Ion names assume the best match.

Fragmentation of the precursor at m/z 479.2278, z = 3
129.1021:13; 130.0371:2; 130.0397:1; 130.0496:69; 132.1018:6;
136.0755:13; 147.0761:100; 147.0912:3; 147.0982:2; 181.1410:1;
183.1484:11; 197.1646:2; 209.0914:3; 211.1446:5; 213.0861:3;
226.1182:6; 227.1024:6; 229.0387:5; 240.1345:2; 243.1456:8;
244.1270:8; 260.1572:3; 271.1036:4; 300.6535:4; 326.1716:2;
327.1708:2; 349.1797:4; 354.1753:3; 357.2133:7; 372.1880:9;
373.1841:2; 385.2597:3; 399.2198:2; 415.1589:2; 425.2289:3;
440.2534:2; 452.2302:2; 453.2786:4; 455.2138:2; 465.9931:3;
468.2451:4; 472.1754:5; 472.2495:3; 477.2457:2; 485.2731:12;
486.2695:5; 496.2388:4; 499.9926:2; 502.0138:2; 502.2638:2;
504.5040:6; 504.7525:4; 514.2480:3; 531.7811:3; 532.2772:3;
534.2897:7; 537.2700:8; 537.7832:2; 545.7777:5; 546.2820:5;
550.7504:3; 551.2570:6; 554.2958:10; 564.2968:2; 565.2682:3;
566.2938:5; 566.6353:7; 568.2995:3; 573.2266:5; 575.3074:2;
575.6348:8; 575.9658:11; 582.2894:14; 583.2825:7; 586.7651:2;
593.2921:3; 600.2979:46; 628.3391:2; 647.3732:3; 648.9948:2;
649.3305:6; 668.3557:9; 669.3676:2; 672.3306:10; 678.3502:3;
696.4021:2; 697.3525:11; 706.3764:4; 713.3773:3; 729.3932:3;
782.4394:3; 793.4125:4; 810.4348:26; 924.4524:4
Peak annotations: 271.1036 (y2); 415.1589 (y4); 472.1754 (y5); 573.2266 (y6); 534.2897 (b4); 647.3732 (b5); 583.2825 (b11++); 502.2638 (b9-H2O++); 136.0755 (imm Y)
Match: KYELISETGGSHD
Reliability: 90%
Alternative assignments: none close
Modifications: none | Calculated mass: 1434.6627 Da | Precursor mass error: -0.8 ppm | Share of listed intensity explained: 7% | Order not fixed by the main ion series: K1-L4, S6-E7, G10-S11, H12-D13

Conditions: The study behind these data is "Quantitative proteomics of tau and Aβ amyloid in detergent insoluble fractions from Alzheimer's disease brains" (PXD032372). Biological source: Homo sapiens. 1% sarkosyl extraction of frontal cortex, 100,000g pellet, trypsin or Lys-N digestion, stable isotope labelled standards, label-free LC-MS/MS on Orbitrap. Experimental condition: material: frontal cortex; clinical group: Alzheimer's disease. The digestion used Lys-N. Note that the data were acquired on Orbitrap Eclipse with HCD fragmentation.